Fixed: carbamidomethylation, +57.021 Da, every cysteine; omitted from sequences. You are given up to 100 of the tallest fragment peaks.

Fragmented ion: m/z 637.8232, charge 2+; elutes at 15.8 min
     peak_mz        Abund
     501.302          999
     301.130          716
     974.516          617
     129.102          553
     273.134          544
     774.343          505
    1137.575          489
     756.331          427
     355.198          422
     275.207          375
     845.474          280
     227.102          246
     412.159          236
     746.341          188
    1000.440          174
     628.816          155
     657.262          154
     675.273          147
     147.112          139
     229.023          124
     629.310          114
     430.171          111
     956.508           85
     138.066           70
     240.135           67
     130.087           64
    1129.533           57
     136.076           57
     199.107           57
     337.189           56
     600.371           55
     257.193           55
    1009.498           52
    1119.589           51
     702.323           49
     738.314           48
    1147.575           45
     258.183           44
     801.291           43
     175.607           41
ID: HYEGSTVPEKK - 99%
PTMs: none | Elemental formula: C56H87N15O19 | Calculated mass: 1273.6303 Da | Precursor mass error: +1.2 ppm | Share of listed intensity explained: 92% | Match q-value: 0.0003 | Source protein: Haptoglobin (HP, P00738) | Position in protein: 312-322 | Observed mass: 1273.632 Da
Ion assignments: y1-H2O at 129.102; y1-NH3 at 130.087; imm Y at 136.076; y1 at 147.112; PE-CO internal at 199.107; PE internal at 227.102; y2-NH3 at 258.183; a2 at 273.134; y2 at 275.207; b2 at 301.130; PEK-H2O internal at 337.189; PEK internal at 355.198; b3-H2O at 412.159; b3 at 430.171; y4 at 501.302; y5 at 600.371; prec-H2O++ at 628.816; prec-NH3++ at 629.310; b6-H2O at 657.262; b6 at 675.273; a7 at 746.341; b7-H2O at 756.331; b7 at 774.343; y8 at 845.474; y9-H2O at 956.508; y9 at 974.516; b9 at 1000.440; y10 at 1137.575

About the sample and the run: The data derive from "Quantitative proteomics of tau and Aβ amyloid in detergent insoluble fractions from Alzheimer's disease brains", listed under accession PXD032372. Biological source: Homo sapiens. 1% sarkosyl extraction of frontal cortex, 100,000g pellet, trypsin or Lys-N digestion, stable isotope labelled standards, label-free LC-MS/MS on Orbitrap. Recorded for this sample: material: frontal cortex; clinical group: Alzheimer's disease. Proteolysis was carried out with trypsin. Tandem mass spectra were obtained on Orbitrap Eclipse by means of HCD fragmentation.